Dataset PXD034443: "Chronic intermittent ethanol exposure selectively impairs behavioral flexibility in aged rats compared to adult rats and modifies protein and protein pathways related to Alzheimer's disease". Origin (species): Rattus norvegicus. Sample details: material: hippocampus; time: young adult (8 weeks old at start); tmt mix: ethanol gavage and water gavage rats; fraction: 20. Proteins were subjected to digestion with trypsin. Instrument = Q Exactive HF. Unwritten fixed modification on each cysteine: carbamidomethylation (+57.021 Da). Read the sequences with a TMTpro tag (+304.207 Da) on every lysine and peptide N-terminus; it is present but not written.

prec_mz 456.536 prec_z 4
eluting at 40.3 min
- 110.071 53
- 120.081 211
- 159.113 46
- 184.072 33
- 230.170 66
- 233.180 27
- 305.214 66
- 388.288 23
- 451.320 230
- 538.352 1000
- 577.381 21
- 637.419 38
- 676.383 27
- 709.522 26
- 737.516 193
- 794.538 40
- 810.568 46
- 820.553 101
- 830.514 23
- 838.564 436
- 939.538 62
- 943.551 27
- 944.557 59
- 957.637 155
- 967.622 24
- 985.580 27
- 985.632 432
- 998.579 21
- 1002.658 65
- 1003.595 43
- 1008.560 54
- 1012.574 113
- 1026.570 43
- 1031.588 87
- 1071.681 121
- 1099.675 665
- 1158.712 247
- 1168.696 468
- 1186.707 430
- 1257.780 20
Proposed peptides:
1. KTFNSVSK (high, 99%)
Modified residues: only the fixed ones; Calculated mass: 1822.1134 Da; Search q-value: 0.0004; Precursor neutral mass: 1822.115 Da
Peaks accounted for: imm(F) (120.081); cleaved tag (305.214); y1 (451.320); y2 (538.352); y3 (637.419); a1 (709.522); b1 (737.516); a2 (810.568); b2-H2O (820.553); b2 (838.564); a3 (957.637); b3-H2O (967.622); b3 (985.632); a4 (1071.681); b4 (1099.675); a5 (1158.712); b5-H2O (1168.696); b5 (1186.707)